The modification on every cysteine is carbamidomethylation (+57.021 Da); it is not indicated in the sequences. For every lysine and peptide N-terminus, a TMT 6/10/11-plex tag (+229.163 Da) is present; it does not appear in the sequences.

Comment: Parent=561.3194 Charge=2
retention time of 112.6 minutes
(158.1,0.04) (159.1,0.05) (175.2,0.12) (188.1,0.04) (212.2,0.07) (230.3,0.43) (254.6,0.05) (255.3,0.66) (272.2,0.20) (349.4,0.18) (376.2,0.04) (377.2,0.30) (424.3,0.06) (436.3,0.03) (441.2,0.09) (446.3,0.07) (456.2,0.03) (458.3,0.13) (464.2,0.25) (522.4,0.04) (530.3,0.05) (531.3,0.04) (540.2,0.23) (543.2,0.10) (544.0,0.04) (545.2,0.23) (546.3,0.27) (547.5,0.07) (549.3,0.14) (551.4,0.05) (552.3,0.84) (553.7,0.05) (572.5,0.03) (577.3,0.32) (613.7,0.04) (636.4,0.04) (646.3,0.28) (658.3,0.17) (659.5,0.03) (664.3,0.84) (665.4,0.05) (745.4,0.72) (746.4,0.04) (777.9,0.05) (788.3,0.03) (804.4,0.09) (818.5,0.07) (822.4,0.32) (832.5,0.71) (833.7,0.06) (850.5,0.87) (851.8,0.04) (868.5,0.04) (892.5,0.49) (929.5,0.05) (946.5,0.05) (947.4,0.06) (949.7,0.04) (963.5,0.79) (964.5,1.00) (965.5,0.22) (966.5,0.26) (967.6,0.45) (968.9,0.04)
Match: FSISWPR
Posterior probability: 0.99
Mods: only the fixed ones; Elemental formula: C51[13C]4H81N12[15N]O12; Calculated mass: 1120.6232 Da; Error: +0.9 ppm; Matched intensity: 51%; Backbone bonds with an ion: 6 of 6; Protein match: Beta-glucosidase 4 (PAPYR_3664, A0ABQ8URW1); Stretches of unproven order: none
Peak identities: 850.5 (b5); 552.3 (parent-H2O(2+)); 664.3 (b4); 745.4 (y6); 832.5 (b5-H2O); 577.3 (b3); 377.2 (b1); 646.3 (b4-H2O); 464.2 (b2); 545.2 (y4); 272.2 (y2); 349.4 (a1); 658.3 (y5); 549.3 (a3); 458.3 (y3); 175.2 (y1); 441.2 (y3-NH3); 446.3 (b2-H2O); 947.4 (b6); 929.5 (b6-H2O); 665.4 (b4 13C); 159.1 (immonium W); 746.4 (y6 13C); 636.4 (a4); 158.1 (y1-NH3); 436.3 (a2)

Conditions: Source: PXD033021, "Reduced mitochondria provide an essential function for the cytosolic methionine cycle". This sample is of Paratrimastix pyriformis origin. The sample: material: cells; tmt channels: differential centrifugation subcellular fractions (LOPIT). Protease: trypsin. Acquisition: CID on Orbitrap Fusion. Fragment tolerance: 0.5 m/z.